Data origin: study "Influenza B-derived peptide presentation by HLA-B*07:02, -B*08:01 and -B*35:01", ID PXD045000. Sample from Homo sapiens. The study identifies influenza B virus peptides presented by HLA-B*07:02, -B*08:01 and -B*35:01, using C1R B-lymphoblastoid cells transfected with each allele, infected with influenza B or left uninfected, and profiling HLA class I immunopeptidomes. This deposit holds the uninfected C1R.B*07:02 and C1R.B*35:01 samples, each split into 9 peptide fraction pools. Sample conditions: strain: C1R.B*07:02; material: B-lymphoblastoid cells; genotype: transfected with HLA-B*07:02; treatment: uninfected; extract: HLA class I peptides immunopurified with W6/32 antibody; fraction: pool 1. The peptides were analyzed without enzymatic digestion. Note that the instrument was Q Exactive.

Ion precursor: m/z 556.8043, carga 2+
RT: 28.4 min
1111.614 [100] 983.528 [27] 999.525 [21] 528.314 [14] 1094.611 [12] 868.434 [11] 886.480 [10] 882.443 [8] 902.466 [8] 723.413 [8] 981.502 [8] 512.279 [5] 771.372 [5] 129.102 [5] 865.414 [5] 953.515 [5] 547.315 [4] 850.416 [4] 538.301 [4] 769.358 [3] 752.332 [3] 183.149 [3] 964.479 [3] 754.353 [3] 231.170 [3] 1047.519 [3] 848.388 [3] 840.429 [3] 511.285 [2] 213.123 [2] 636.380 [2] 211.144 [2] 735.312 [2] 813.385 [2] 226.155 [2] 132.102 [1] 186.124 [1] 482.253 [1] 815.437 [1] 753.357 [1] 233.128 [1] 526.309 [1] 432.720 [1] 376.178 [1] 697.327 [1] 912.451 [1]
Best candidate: LPSGNNNGKVL, confident
Elemental formula: C47H81N15O16; Calculated monoisotopic mass: 1111.5986 Da; Mass error: -4.1 ppm; Matched intensity: 23%; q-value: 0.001; Source protein: Integrator complex subunit 12 (INTS12, Q96CB8); Organism: Homo sapiens; Precursor neutral mass: 1111.594 Da; Order not fixed by the main ion series: G4-N7
Annotated peaks:
ion	m/z
y1	132.102
a2	183.149
b2	211.144
y2	231.170
b9-H2O^2	432.720
b10-H2O^2	482.253
b7	697.327
b8	754.353
y8	815.437
b9-NH3	865.414
b9	882.443
y9	902.466
a10	953.515
b10-NH3	964.479
b10	981.502
y10	999.525